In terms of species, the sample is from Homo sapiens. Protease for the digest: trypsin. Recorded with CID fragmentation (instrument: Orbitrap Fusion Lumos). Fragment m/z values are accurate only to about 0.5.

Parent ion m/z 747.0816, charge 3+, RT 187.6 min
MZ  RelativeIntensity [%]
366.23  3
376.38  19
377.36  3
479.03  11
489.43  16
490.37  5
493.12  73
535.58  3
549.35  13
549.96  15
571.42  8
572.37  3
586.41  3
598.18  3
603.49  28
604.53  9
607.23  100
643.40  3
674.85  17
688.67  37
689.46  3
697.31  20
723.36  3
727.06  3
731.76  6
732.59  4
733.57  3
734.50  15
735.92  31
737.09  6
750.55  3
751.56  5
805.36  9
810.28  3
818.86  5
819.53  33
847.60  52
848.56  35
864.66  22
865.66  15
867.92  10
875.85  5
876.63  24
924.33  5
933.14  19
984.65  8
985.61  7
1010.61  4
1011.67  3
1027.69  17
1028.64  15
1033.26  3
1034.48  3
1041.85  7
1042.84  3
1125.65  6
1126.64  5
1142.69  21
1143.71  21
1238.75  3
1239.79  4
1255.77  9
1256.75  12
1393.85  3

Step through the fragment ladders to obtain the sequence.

The precursor, m/z 747.0816 with charge state 3+, has neutral mass 2238.223 Da.

y-ion ladder, read starting at the C-terminus, from H2O plus a proton (19.018):
y1 376.38: +357.36 = K(+229.16)
y2 489.43: +113.05 = L/I
y3 603.49: +114.06 = N
y4 750.55: +147.06 = F
y5 864.66: +114.11 = N
y6 1027.69: +163.03 = Y
y7 1142.69: +115.00 = D
y8 1255.77: +113.08 = L/I
Gap from the last y ion to MH+: 983.46 = residues not identified by this step

For the b series, read from the N-terminus and start from a proton (1.007):
b 571.42: +570.41 = residues not identified by this step
b 734.50: +163.08 = Y
b 847.60: +113.10 = L/I
b 984.65: +137.05 = H

These steps get as far as [570.41]YLHLDYNFNLK[TMT6plex], leaving the gaps open. Mass does not tell L from I, so L stands for either.

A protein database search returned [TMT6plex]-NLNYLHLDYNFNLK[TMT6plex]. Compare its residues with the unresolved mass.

[TMT6plex]-NLN weighs 570.333, for the gap of 570.41.
Total: 2238.220 Da calculated, 2238.223 Da from the precursor.

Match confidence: near certain, 99%
Interpreted peaks: [(376.38, "y1"), (489.43, "y2"), (603.49, "y3"), (750.55, "y4"), (864.66, "y5"), (1027.69, "y6"), (1142.69, "y7"), (1255.77, "y8"), (697.31, "y9^2+"), (571.42, "b3"), (734.50, "b4"), (847.60, "b5"), (984.65, "b6"), (493.12, "b6^2+"), (549.35, "b7^2+"), (607.23, "b8^2+"), (688.67, "b9^2+"), (586.41, "y3-NH3"), (1010.61, "y6-NH3"), (1125.65, "y7-NH3"), (1238.75, "y8-NH3"), (377.36, "y1 13C"), (490.37, "y2 13C"), (572.37, "b3 13C"), (604.53, "y3 13C"), (848.56, "b5 13C"), (865.66, "y5 13C"), (1011.67, "y6-NH3 13C")]